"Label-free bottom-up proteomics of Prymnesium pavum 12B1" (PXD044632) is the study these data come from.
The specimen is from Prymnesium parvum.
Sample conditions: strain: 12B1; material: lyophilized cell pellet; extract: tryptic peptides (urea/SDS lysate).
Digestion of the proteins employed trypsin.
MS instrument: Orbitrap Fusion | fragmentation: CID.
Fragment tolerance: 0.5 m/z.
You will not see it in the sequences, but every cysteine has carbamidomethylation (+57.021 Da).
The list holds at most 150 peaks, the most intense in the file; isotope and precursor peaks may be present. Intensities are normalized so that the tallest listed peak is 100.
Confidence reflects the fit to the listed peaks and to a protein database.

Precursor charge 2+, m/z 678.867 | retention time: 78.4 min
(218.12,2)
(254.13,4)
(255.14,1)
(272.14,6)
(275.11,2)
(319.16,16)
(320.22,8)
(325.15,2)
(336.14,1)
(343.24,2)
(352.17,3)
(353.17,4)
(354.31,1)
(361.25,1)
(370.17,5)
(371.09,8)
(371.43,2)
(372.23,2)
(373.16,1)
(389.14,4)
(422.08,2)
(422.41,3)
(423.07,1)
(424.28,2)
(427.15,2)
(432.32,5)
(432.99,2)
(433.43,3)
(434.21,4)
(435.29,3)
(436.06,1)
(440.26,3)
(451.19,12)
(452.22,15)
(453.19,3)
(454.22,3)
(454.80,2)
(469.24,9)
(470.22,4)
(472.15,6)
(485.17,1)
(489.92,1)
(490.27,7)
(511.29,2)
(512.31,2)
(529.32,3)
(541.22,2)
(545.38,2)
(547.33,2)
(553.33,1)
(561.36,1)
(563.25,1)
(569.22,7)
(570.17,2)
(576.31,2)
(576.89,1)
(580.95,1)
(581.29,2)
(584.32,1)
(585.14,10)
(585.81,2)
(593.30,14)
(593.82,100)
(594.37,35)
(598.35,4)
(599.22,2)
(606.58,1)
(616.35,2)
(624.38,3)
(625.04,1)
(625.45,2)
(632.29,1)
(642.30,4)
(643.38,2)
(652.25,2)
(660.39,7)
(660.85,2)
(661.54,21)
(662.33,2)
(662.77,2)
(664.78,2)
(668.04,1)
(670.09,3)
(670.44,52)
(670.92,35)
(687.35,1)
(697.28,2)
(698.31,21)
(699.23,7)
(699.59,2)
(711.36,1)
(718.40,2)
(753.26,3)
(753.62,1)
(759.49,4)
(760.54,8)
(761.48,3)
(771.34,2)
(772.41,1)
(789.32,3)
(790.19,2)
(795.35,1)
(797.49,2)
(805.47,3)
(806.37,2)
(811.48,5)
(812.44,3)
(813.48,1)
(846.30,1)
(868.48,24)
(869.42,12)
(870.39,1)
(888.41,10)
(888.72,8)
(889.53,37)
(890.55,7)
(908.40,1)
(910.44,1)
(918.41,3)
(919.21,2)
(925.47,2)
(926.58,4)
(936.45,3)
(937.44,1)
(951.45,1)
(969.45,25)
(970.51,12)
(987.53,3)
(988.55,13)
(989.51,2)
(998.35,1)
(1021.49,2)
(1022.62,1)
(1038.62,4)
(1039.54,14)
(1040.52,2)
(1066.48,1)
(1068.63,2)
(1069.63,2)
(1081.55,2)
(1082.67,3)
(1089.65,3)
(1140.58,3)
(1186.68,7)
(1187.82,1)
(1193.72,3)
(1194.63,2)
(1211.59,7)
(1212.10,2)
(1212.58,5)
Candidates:
1. GNPTVEVDLITAK (0.99)
Modifications: none
Molecular formula: C59H101N15O21
Theoretical neutral mass: 1355.7296 Da
Backbone bonds with an ion: 7 of 12
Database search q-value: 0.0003
Measured neutral mass: 1355.719 Da
Fragment assignments:
m/z 319.16: y(3)
m/z 352.17: b(4)-H2O
m/z 353.17: b(4)-NH3
m/z 354.31: b(4)-NH3 isotope
m/z 370.17: b(4)
m/z 432.32: y(4)
m/z 451.19: b(5)-H2O
m/z 452.22: b(5)-NH3
m/z 453.19: b(5)-NH3 isotope
m/z 469.24: b(5)
m/z 593.82: y(11)^2
m/z 598.35: b(6)
m/z 599.22: b(6) isotope
m/z 642.30: y(6)-H2O
m/z 643.38: y(6)-H2O isotope
m/z 660.39: y(6)
m/z 697.28: b(7)
m/z 759.49: y(7)
m/z 888.41: y(8)
m/z 969.45: y(9)-H2O
m/z 970.51: y(9)-H2O isotope
m/z 987.53: y(9)
m/z 1038.62: b(10)
m/z 1193.72: b(12)-NH3
m/z 1194.63: b(12)-NH3 isotope